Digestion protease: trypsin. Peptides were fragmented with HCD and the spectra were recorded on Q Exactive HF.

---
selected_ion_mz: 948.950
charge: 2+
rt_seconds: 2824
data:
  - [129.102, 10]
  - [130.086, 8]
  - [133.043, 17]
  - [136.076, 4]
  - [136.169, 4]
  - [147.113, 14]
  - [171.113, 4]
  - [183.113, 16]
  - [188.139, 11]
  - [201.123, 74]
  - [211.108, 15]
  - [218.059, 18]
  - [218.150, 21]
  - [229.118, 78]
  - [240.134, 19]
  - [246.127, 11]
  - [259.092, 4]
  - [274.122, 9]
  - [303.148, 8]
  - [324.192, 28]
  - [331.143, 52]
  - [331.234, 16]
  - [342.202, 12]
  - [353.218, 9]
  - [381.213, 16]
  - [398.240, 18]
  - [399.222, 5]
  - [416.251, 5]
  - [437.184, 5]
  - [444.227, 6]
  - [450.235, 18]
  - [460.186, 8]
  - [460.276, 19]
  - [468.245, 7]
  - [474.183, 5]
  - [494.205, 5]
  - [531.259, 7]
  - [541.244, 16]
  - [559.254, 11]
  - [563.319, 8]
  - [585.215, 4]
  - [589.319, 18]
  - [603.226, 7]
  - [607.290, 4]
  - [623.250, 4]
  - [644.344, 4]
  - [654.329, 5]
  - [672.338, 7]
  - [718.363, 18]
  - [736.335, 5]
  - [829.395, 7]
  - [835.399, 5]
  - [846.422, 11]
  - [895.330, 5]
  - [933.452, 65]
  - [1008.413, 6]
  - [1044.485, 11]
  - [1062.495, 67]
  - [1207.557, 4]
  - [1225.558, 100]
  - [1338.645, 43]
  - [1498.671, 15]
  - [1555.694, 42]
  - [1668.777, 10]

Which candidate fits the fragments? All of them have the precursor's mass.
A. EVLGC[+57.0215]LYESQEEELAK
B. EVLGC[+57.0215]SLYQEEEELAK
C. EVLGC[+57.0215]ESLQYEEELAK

It's A: EVLGC[+57.0215]LYESQEEELAK. For the b and y ions, the match counts are 20 for A, 14 for B and 14 for C.

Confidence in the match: high, 99%
Fragment assignments:
y10 1225.558
b2 229.118
a2 201.123
y9 1062.495
y8 933.452
int. LGC[+57.0215] 331.143
y11 1338.645
y13 1555.694
b3-H2O 324.192
y2 218.150
y4 460.276
int. GC[+57.0215] 218.059
y5 589.319
y6 718.363
immonium C(cam) 133.043
y3 331.234
b4-H2O 381.213
b5-H2O 541.244
b2-H2O 211.108
y12 1498.671
y1 147.113
b3 342.202
b5 559.254
y7 846.422
int. C[+57.0215]L-CO 246.127
y9-H2O 1044.485
y14 1668.777
y1-H2O 129.102
int. C[+57.0215]L 274.122
y1-NH3 130.086
a5 531.259
b6 672.338
y7-NH3 829.395
int. LGC[+57.0215]L 444.227
int. GC[+57.0215]LY 494.205
b7 835.399
b4 399.222
int. C[+57.0215]LY 437.184
b6-H2O 654.329
int. ESQE 474.183
int. EE 259.092
y10-H2O 1207.557
a6 644.344
int. LG 171.113
immonium Y 136.076